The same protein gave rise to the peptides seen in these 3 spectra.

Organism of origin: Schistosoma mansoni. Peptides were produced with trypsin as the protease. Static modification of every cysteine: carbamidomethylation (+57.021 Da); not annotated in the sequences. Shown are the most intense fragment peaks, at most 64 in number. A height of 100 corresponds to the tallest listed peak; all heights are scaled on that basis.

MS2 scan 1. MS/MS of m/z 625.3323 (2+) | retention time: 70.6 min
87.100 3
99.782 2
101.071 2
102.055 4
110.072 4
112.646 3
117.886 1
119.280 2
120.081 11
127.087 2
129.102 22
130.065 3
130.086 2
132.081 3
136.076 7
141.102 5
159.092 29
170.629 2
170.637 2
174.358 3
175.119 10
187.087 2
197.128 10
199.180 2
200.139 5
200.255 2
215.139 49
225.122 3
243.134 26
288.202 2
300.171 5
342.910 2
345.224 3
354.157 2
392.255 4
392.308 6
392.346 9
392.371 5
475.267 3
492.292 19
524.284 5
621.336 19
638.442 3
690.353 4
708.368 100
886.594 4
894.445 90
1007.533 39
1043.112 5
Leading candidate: ELLWSEFGLR
ID confidence: 0.99
Other candidates: n/a
Annotated peaks: y1 at 175.119, y2 at 288.202, y3 at 345.224, y4 at 492.292, y5 at 621.336, y6 at 708.368, y7 at 894.445, y8 at 1007.533, b2 at 243.134, y4-17 at 475.267, y6-18 at 690.353, b2-18 at 225.122, b4-18 at 524.284, a1 at 102.055, a2 at 215.139, internal-LW at 300.171, imm F at 120.081, imm W at 159.092

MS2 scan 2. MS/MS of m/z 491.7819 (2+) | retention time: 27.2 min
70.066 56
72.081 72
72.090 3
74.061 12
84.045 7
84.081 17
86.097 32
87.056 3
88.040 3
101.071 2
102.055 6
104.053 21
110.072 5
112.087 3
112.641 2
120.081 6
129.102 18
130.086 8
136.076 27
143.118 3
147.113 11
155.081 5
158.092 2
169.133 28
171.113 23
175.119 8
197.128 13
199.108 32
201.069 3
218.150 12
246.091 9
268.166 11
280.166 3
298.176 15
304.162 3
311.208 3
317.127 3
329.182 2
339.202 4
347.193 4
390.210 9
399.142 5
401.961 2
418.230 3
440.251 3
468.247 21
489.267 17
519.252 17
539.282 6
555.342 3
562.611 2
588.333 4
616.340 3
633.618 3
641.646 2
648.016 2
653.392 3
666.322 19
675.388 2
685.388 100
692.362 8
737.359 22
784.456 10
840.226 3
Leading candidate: TPVPVAAEAK
ID confidence: 0.99
Other candidates: n/a
Annotated peaks: y1 at 147.113, y2 at 218.150, y3 at 347.193, y4 at 418.230, y5 at 489.267, y6 at 588.333, y7 at 685.388, y8 at 784.456, b2 at 199.108, b3 at 298.176, y1-18 at 129.102, y1-17 at 130.086, y3-18 at 329.182, b3-18 at 280.166, a1 at 74.061, a2 at 171.113, internal-PV-28 at 169.133, internal-PV at 197.128, internal-PVA at 268.166, internal-PVAA at 339.202, internal-PVAAE at 468.247, internal-PVAAEA at 539.282, imm P at 70.066, imm V at 72.081, imm E-18 at 84.045, imm K-17 at 84.081, imm E at 102.055
Apparently also in the isolation window: MNAFEGGTR (2+), giving y1 at 175.119, b2 at 246.091, b3 at 317.127, y4 at 390.210, y5 at 519.252, y6 at 666.322, y7 at 737.359

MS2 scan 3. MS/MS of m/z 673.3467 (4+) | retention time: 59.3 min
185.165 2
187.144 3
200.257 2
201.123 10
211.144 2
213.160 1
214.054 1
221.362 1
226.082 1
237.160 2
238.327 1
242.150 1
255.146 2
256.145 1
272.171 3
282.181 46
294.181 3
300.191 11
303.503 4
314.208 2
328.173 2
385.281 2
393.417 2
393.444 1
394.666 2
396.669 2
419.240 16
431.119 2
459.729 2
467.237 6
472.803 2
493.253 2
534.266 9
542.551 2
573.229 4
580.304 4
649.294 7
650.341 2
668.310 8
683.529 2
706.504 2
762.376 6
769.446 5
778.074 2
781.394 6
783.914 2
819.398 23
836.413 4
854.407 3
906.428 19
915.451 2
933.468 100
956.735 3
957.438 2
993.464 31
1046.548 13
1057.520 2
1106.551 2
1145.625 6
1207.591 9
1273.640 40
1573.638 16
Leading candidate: GRNPNEIHQLNPLTLSSGLDDFPR
ID confidence: 0.99
Other candidates: n/a
Annotated peaks: y2 at 272.171, y3 at 419.240, y4 at 534.266, y5 at 649.294, y6 at 762.376, y7 at 819.398, y8 at 906.428, y9 at 993.464, y10 at 1106.551, y11 at 1207.591, b3 at 328.173, b6 at 668.310, b7 at 781.394, b8(2+) at 459.729, b10(2+) at 580.304, b11 at 1273.640, y2-17 at 255.146, b14-18(2+) at 783.914, internal-LS at 201.123, internal-PL at 211.144, internal-QL at 242.150, internal-HQLN at 493.253

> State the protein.
Mannosyl-oligosaccharide glucosidase (A0A3Q0KDF2).

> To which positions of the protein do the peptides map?
GRNPNEIHQLNPLTLSSGLDDFPR (575-598), ELLWSEFGLR (757-766), TPVPVAAEAK (812-821).

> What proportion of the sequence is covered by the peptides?
That is 44 of 877 residues, so 5%.